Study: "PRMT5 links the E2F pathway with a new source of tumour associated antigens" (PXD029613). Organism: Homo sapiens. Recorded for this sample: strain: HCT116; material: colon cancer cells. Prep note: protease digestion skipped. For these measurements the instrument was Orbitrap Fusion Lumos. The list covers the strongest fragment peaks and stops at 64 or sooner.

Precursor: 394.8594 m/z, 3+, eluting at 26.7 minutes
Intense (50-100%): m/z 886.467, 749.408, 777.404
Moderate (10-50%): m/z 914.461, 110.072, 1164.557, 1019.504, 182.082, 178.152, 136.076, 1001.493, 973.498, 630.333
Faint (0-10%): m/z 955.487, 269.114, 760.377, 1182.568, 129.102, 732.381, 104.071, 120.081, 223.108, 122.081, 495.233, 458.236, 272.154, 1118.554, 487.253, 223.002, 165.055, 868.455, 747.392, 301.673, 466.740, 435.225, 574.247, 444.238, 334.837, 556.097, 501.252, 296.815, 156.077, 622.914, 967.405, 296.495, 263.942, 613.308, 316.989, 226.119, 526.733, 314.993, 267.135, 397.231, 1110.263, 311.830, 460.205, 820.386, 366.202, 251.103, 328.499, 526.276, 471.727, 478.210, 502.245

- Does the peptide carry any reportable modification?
  Negative.

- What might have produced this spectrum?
  * RRTESFHSY: 99%

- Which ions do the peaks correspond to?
  110.072 Imm-H; 120.081 Imm-F; 136.076 Imm-Y; 182.082 y1; 251.103 y2-H2O; 269.114 y2; 272.154 b4²⁺; 397.231 b3-NH3; 501.252 b8²⁺; 526.276 b4-NH3; 613.308 b5-NH3; 630.333 b5; 749.408 a6; 760.377 b6-NH3; 777.404 b6; 886.467 a7; 914.461 b7; 973.498 a8; 1001.493 b8; 1182.568 prec

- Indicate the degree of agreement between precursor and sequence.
  The m/z should be 394.8599 in theory, so the error is -1.2 ppm.

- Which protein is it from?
  BTB/POZ domain-containing protein KCTD3 (KCTD3, Q9Y597), residues 660 to 668.